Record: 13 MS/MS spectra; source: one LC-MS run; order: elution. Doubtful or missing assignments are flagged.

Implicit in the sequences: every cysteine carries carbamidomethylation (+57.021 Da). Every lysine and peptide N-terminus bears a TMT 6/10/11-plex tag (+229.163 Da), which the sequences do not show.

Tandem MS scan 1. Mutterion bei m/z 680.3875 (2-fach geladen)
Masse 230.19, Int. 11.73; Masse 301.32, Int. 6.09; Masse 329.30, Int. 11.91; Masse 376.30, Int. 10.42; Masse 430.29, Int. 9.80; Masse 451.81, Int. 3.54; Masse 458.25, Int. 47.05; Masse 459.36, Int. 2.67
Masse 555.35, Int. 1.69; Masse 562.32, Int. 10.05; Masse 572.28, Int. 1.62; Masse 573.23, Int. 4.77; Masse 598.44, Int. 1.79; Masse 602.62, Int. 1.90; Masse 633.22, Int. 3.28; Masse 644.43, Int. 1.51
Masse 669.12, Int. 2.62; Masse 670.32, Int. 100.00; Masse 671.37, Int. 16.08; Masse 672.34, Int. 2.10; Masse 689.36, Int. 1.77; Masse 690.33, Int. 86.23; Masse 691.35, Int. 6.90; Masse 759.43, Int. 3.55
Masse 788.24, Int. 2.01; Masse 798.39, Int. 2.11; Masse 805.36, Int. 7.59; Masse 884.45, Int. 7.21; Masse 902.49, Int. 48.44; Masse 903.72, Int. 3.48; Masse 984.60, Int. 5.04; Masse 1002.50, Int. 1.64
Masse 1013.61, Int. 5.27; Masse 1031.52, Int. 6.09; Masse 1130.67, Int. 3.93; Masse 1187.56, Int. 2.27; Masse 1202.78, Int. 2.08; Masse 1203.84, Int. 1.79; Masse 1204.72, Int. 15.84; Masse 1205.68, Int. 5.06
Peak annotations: 376.30 y1 +K, 562.32 y2 +W, 633.22 y3 +A, 690.33 y4 +G, 805.36 y5 +N[Deamidated], 902.49 y6 +P, 451.81 y6^2, 1031.52 y7 +E, 329.30 b1 +V, 458.25 b2 +E, 555.35 b3 +P, 670.32 b4 +N[Deamidated], 798.39 b6 +GA, 984.60 b7 +W, 788.24 y5-NH3, 884.45 y6-H2O, 1013.61 y7-H2O, 301.32 a1, 430.29 a2, 459.36 b2+i, 691.35 y4+i
ID: VEPN[Deamidated]GAWK
Certainty: confident, 99%
Molecular formula: C57[13C]8H100N12[15N]2O17
Precursor error: +0.3 ppm

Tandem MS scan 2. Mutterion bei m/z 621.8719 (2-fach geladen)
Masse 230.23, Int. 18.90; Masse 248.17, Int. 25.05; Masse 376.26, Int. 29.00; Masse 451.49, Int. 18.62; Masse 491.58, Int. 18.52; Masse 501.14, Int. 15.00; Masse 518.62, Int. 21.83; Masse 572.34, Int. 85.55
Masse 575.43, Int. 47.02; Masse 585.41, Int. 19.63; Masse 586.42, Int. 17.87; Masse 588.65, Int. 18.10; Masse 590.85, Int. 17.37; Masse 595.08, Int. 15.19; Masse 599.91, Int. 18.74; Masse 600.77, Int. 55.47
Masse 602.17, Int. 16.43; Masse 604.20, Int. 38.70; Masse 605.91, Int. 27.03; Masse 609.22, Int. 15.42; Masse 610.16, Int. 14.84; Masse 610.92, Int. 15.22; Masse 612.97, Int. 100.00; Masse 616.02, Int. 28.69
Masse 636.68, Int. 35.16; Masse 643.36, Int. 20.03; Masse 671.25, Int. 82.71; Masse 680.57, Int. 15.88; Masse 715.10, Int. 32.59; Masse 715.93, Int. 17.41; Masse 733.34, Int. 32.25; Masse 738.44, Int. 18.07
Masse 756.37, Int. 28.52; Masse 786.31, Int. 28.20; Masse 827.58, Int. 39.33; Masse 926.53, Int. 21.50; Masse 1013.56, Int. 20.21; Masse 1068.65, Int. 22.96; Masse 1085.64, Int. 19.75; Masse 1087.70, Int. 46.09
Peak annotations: 671.25 y7, 786.31 y8 +D, 572.34 b3 +NID, 643.36 b4 +A, 756.37 b5 +I, 827.58 b6 +A, 926.53 b7 +V, 1068.65 b9 +AA, 738.44 b5-H2O, 612.97 precursor-H2O^2
ID: NIDAIAVAAR
Certainty: confident, 99%
Molecular formula: C51[13C]4H96N15[15N]O16
Precursor error: -0.2 ppm
Termini: one end was not made by the enzyme

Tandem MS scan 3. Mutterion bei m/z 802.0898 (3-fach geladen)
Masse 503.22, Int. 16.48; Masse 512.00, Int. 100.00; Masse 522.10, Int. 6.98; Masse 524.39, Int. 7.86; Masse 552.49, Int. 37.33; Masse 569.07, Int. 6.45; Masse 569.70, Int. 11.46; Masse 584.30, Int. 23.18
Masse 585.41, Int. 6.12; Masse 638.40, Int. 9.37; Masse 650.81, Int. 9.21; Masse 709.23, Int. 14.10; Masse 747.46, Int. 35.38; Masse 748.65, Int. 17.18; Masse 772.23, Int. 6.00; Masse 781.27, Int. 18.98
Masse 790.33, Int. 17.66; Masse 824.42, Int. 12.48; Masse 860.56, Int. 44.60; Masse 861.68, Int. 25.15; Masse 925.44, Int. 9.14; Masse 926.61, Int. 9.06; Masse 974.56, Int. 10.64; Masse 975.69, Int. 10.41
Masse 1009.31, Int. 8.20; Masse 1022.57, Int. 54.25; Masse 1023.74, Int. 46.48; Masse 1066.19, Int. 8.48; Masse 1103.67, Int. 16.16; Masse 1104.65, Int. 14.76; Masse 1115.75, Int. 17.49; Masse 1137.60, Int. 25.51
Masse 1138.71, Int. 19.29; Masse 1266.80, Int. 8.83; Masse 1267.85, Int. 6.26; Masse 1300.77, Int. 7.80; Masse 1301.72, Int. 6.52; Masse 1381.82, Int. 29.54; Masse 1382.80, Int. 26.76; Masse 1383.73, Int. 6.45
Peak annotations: 524.39 y4, 638.40 y5 +N, 824.42 y7 +DA, 925.44 y8 +T, 1022.57 y9 +P, 512.00 y9^2, 1137.60 y10 +D, 569.70 y10^2, 1300.77 y11 +Y, 650.81 y11^2, 772.23 y13^2 +NE, 584.30 b3 +LLQ, 747.46 b4 +Y, 860.56 b5 +I, 1103.67 b7 +NE, 552.49 b7^2, 1266.80 b8 +Y, 1381.82 b9 +D, 790.33 b11^2 +PT, 1009.31 b15^2, 974.56 b6 or y16^2, 585.41 b3+i, 748.65 b4+i, 861.68 b5+i, 1138.71 y10+i, 1267.85 b8+i, 1301.72 y11+i, 1382.80 b9+i
ID: LLQYINEYDPTDANHIVR isolated at M+1
Certainty: confident, 99%
Molecular formula: C105[13C]4H168N27[15N]O33

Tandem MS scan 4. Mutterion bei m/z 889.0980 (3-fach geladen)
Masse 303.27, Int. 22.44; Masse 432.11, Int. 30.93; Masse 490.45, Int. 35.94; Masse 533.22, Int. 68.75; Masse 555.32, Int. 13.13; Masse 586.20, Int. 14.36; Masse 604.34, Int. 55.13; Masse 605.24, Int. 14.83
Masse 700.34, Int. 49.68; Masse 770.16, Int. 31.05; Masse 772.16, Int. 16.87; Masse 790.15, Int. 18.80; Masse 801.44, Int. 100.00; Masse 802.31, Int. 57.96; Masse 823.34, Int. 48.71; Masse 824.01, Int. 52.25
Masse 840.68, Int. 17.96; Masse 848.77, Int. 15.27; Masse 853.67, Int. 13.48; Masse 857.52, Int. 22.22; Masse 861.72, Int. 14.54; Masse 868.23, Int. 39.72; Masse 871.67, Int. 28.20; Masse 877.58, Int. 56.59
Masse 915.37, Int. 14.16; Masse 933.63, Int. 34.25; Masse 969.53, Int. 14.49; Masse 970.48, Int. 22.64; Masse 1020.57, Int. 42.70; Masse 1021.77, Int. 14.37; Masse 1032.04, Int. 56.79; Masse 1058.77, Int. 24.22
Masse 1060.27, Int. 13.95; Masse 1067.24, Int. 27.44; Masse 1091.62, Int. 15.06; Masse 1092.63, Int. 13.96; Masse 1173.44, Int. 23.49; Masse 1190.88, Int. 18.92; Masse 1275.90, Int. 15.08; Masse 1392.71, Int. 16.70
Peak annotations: 303.27 y2 +QR, 432.11 y3 +E, 533.22 y4 +T, 604.34 y5 +A, 790.15 y6 +W, 1020.57 y8 +DD, 1091.62 y9 +A, 770.16 y13^2, 848.77 y15^2 +SA, 490.45 b2 +IF, 700.34 b4 +PI, 801.44 b5 +T, 969.53 b7 +PA, 823.34 b14^2, 1067.24 b18^2, 586.20 y5-H2O, 605.24 y5+i, 802.31 b5+i, 1021.77 y8+i
ID: IFPITPASAM[Oxidation]GENADDWATEQR
Certainty: confident, 99%
Molecular formula: C113[13C]4H178N29[15N]O39S
Precursor error: +1.1 ppm
Termini: one end was not made by the enzyme

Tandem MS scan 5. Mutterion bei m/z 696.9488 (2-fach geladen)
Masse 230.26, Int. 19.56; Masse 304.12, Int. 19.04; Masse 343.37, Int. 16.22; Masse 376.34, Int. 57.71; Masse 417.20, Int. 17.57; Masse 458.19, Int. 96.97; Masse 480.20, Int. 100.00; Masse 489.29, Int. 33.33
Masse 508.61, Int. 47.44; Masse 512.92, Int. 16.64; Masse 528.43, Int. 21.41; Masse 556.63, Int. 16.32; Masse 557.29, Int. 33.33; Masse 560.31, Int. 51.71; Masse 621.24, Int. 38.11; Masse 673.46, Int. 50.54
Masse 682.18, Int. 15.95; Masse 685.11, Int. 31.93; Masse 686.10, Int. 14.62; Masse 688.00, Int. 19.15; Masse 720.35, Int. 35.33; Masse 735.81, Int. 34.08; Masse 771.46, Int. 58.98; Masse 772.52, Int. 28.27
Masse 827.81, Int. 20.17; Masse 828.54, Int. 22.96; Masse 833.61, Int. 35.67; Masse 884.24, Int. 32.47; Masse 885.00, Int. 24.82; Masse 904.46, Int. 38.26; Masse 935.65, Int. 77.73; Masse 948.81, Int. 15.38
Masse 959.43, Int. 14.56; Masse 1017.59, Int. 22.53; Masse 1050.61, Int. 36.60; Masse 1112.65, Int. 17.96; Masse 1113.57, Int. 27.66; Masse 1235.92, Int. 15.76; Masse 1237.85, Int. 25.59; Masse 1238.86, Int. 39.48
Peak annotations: 376.34 y1 +K, 489.29 y2 +L, 560.31 y3 +A, 673.46 y4 +L, 772.52 y5 +V, 935.65 y6 +Y, 1050.61 y7 +D, 343.37 b1 +L, 458.19 b2 +D, 621.24 b3 +Y, 720.35 b4 +V, 833.61 b5 +L, 904.46 b6 +A, 1017.59 b7 +L, 688.00 precursor-H2O^2
ID: LDYVLALK
Certainty: confident, 99%
Molecular formula: C61[13C]8H115N11[15N]2O16
Precursor error: +2.6 ppm
Termini: one end was not made by the enzyme

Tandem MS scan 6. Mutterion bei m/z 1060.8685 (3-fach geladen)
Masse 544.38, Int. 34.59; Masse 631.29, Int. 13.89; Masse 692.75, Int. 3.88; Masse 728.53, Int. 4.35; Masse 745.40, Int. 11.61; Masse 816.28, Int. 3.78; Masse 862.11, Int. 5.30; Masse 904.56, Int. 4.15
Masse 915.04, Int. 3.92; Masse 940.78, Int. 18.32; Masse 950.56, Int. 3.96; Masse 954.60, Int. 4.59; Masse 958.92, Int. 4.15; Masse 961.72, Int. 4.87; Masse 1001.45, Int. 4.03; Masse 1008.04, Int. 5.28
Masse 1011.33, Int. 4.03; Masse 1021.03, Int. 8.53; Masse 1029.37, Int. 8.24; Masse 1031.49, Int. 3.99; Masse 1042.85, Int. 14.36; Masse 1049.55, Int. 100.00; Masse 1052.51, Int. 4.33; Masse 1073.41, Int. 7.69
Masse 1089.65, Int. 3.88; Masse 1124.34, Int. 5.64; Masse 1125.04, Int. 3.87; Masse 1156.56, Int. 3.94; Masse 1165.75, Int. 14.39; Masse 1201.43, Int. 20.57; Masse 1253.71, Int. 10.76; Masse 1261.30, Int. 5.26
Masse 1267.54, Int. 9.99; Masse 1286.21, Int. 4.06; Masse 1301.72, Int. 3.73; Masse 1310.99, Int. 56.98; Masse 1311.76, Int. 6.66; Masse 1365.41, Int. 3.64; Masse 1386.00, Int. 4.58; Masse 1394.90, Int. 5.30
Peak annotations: 544.38 y3 +PAK, 631.29 y4 +S, 745.40 y5 +N, 1089.65 y9
ID: GEQMTTPGSYIEFSVSM[Oxidation]ATTANSPAK isolated at M+1
Certainty: leaning, 70%
Lower-ranked matches: GEQM[Oxidation]TTPGSYIEFSVSMATTANSPAK isolated at M+1 - doubtful, 5%
Positional isomers that this scan does not fully resolve.

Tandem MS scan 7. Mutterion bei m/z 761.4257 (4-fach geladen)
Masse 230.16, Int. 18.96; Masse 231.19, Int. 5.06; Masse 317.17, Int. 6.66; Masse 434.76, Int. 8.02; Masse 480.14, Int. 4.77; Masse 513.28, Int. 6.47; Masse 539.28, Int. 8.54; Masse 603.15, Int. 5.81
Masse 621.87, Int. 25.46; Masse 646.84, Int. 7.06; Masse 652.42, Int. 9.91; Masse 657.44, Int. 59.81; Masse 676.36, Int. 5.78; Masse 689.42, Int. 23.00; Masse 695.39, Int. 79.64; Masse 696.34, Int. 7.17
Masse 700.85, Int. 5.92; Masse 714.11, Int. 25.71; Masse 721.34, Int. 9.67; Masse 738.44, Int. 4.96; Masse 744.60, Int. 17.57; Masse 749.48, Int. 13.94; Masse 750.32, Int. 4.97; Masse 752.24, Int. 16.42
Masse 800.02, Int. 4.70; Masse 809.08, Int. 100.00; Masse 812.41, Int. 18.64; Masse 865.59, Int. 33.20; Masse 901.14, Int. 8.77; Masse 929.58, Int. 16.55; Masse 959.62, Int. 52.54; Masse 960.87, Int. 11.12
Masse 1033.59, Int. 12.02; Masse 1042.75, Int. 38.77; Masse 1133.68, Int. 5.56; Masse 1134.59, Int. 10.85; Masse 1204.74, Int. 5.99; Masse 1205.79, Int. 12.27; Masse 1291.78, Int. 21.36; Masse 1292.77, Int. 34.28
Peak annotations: 513.28 y2 +HK, 676.36 y3 +Y, 700.85 y10^2, 809.08 y12^2 +TN[Deamidated], 865.59 y13^2 +L, 901.14 y14^2 +A, 929.58 y15^2 +G, 1042.75 y17^2 +PE, 695.39 y17^3, 744.60 y18^3 +F, 539.28 b3 +VPI, 652.42 b4 +L, 812.41 b5 +C, 959.62 b6 +F, 621.87 b9^2 +PEG, 714.11 b11^2 +AL, 749.48 y11-H2O^2, 800.02 y12-H2O^2, 1033.59 y17-H2O^2
ID: VPILCFPEGALTN[Deamidated]GEQALLLYHK
Certainty: fairly confident, 90%
Molecular formula: C135[13C]8H226N30[15N]2O38S
Precursor error: +2.3 ppm

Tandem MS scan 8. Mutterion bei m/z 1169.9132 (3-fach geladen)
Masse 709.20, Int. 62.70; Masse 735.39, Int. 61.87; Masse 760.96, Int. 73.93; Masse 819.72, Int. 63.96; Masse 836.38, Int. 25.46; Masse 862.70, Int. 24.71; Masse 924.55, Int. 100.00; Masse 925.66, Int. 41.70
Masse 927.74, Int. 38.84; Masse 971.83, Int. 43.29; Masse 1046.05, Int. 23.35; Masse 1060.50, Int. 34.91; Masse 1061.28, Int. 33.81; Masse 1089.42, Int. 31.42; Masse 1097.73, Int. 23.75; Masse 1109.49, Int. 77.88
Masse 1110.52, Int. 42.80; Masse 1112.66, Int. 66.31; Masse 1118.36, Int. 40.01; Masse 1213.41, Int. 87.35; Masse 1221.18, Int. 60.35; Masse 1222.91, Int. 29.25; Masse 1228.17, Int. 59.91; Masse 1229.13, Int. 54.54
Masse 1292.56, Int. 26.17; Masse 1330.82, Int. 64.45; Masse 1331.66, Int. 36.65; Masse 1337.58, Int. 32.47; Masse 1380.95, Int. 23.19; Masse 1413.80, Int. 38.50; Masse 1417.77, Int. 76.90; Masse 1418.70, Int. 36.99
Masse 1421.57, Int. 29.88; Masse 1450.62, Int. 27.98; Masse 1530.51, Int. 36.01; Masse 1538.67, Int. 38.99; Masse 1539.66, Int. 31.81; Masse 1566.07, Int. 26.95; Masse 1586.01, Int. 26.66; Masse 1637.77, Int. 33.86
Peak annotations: 735.39 y5, 1330.82 y11, 1417.77 y12 +S, 1292.56 y23^2, 924.55 b6, 1538.67 b12, 1637.77 b13 +V, 862.70 b14^2 +S, 971.83 b16^2 +FA, 1089.42 b18^2 +FS, 1337.58 b23^2, 1450.62 b26^2 or b11-NH3, 1566.07 b28^2 or y28-H2O^2, 925.66 b6+i, 1331.66 y11+i, 1418.70 y12+i, 1539.66 b12+i
ID: EAEFAFPEESTAVSFAFSPDGNLVAGCAK isolated at M+1
Certainty: fairly confident, 90%
Molecular formula: C152[13C]8H238N34[15N]2O50S

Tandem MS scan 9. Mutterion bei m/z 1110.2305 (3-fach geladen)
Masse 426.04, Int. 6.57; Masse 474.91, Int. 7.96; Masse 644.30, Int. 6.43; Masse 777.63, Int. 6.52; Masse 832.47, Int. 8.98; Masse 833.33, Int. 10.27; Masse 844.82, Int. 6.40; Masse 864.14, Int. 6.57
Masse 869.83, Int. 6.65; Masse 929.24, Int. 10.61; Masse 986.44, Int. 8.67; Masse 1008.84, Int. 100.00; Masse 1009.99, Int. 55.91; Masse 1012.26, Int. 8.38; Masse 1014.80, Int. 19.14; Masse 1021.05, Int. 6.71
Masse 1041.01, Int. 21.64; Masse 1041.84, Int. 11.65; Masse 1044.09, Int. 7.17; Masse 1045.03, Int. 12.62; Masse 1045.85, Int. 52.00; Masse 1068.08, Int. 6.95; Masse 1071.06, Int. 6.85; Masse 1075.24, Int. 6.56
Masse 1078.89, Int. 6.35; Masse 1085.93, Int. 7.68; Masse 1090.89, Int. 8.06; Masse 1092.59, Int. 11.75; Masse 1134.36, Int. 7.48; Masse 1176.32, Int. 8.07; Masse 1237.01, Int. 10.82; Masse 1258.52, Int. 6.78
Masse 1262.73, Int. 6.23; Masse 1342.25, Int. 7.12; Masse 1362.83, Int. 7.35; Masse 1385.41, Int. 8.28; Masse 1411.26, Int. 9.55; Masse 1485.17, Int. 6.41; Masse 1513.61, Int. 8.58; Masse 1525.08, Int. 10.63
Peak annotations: 644.30 y6, 832.47 y8 +GM, 1176.32 y11 +DQT, 1385.41 y25^2, 986.44 b7, 1012.26 b16^2, 1134.36 b18^2 +ED, 1262.73 y23-H2O^2
ID: DLTINSLFYNINTGQVEDQTGMGLADLR isolated at M+1
Certainty: tentative, 60%

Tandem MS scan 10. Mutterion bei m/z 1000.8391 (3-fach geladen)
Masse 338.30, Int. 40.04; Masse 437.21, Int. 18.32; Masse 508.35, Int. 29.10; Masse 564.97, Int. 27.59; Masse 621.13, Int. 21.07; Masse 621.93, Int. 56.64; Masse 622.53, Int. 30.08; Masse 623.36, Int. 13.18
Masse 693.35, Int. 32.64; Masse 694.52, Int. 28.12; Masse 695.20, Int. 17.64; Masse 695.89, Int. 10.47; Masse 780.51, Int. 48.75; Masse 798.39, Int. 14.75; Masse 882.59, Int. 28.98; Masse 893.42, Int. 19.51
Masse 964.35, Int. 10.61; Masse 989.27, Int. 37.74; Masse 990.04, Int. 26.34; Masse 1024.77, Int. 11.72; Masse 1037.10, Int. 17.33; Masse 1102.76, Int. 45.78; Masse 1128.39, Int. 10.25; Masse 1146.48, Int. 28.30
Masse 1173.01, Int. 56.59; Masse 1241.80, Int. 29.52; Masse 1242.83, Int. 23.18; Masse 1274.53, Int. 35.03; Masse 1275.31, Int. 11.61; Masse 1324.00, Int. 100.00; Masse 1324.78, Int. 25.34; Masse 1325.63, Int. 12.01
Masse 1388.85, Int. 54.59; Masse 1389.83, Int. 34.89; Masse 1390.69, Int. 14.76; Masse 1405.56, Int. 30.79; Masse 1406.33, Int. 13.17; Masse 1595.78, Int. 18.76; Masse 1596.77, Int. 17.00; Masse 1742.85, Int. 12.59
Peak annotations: 338.30 y2 +YR, 437.21 y3 +V, 508.35 y4 +A, 622.53 y5 +N, 780.51 y7 +SA, 564.97 b8^2, 1241.80 b9 +L, 1388.85 b10 +F, 695.20 b10^2, 693.35 y12^2 or y6, 623.36 y5+i, 1242.83 b9+i, 1389.83 b10+i
ID: ETCNPLALLFPEDETM[Oxidation]LSANAVYR isolated at M+1
Certainty: fairly confident, 90%
Molecular formula: C128[13C]4H208N31[15N]O43S2

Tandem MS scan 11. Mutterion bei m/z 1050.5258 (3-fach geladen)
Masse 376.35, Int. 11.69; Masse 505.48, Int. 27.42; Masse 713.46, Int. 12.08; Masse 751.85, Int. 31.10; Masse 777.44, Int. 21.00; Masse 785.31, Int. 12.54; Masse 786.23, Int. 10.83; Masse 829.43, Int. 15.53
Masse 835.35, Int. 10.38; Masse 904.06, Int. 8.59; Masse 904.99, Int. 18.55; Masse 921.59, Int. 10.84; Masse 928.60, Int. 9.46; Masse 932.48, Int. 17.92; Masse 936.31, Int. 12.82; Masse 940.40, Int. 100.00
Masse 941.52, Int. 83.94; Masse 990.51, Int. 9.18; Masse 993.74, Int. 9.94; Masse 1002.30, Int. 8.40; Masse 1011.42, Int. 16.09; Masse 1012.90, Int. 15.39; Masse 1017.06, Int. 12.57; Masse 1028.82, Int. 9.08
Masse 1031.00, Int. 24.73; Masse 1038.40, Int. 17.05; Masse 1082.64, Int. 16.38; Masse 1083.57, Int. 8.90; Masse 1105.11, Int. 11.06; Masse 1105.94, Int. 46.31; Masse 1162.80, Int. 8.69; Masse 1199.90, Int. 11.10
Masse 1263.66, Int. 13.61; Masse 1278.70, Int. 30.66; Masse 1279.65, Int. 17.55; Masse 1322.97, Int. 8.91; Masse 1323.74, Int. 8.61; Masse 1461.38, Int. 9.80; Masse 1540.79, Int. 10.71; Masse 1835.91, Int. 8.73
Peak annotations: 376.35 y1 +K, 505.48 y2 +E, 1082.64 y7, 1278.70 y9 +PV, 713.46 y10^2 +F, 1540.79 y11 +D, 835.35 y12^2 +Q, 1105.94 y17^2, 777.44 b5, 940.40 b6 +Y, 1263.66 b9 +PPE, 936.31 b14^2, 1083.57 y7+i, 1279.65 y9+i
ID: N[Deamidated]GDIFYPPEFAQDFPVAMEFVEK
Certainty: fairly confident, 90%
Molecular formula: C143[13C]8H215N27[15N]2O42S
Precursor error: +1.5 ppm

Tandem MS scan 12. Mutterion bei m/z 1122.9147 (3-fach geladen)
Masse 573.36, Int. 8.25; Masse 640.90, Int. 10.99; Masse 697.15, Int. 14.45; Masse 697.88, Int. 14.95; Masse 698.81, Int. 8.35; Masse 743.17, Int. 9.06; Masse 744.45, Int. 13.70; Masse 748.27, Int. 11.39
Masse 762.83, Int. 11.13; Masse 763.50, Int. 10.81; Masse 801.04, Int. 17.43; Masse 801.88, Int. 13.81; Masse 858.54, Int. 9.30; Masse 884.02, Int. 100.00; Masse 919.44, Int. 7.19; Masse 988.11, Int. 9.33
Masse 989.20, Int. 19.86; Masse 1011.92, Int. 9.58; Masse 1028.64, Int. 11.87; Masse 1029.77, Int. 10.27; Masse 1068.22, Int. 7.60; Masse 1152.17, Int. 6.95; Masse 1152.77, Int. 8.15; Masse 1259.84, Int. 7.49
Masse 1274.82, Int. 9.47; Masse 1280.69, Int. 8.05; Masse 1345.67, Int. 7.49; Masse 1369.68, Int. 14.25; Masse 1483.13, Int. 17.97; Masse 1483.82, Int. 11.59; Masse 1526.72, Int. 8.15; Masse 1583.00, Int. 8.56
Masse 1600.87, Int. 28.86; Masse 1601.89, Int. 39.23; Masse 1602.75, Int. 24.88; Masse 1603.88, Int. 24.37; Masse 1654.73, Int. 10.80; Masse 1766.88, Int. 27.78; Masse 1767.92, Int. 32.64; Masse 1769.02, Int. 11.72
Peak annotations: 1028.64 y9, 1345.67 y12 +STE, 1600.87 y15 +PGT, 801.04 y15^2, 1280.69 b10
ID: LADSMGIAYELMQLPGTSTEADVIQVVER isolated at M+1
Certainty: tentative, 55%
Lower-ranked matches: LADSMGIAYELMQ[Deamidated]LPGTSTEADVIQVVER - doubtful, 5%
Either deamidation, or the instrument picked a heavier isotope.

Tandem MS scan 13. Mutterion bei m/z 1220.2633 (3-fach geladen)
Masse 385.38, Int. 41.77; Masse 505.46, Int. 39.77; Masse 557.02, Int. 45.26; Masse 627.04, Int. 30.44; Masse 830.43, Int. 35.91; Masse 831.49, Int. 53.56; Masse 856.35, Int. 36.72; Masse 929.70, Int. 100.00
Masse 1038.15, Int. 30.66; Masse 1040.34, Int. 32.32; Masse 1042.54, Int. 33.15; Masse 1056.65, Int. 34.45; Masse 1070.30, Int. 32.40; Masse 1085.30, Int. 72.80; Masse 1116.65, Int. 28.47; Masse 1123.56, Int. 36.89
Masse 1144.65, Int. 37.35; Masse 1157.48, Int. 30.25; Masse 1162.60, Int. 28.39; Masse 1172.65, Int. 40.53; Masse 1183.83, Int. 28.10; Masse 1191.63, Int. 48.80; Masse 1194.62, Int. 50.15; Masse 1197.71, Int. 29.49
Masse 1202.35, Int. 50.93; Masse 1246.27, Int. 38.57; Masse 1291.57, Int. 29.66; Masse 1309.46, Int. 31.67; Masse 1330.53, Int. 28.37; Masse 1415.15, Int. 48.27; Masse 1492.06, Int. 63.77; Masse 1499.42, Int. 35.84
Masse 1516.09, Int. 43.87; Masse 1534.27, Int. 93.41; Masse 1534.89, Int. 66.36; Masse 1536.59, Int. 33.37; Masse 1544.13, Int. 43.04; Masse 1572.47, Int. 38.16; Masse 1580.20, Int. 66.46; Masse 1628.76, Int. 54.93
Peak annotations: 385.38 y3 +PLR, 830.43 y7, 929.70 y8 +V, 856.35 b6, 1157.48 b8 +WD, 1415.15 b23^2, 1544.13 b25^2 +CV, 1580.20 b26^2 +A, 1042.54 y9 or b7
ID: EADVVIWDGGNNDFSFYQTDLLVCVADPLR isolated at M+1
Certainty: leaning, 80%

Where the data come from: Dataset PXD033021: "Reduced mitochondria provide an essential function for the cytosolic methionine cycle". The origin of the sample is Paratrimastix pyriformis. The study maps the subcellular proteome of the free-living anaerobic flagellate Paratrimastix pyriformis, which has reduced mitochondria, using LOPIT. Differential centrifugation fractions were TMT-labelled, pooled into one multiplex and split into high-pH reversed-phase fractions, to assign proteins to organelles including those of one-carbon folate metabolism. Recorded for this sample: material: cells; tmt channels: differential centrifugation subcellular fractions (LOPIT). The digestion used trypsin. Precursors were fragmented using CID; instrument: Orbitrap Fusion. Fragment masses are of low resolution, good to about 0.5 m/z.